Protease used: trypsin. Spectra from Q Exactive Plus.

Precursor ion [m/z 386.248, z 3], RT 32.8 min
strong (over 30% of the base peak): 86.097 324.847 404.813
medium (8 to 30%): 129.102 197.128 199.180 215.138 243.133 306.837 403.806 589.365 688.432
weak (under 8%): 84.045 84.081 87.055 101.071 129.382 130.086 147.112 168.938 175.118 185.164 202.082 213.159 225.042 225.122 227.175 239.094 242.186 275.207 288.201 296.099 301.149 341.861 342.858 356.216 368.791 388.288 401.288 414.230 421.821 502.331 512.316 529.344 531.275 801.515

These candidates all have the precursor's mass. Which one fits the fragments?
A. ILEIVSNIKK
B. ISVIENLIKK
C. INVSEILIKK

A, i.e. ILEIVSNIKK. In terms of matched b and y ions, the counts are 9 for A, 3 for B and 4 for C.

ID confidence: near certain, 99%
Peaks accounted for:
86.097 → immonium L/I
199.180 → a(2)
589.365 → y(5)
688.432 → y(6)
129.102 → y(1)-H2O
227.175 → b(2)
84.081 → immonium K-NH3
275.207 → y(2)
147.112 → y(1)
801.515 → y(7)
84.045 → immonium E-H2O
502.331 → y(4)
301.149 → int(VSN)
388.288 → y(3)
356.216 → b(3)
130.086 → y(1)-NH3
414.230 → int(IVSN)
87.055 → immonium N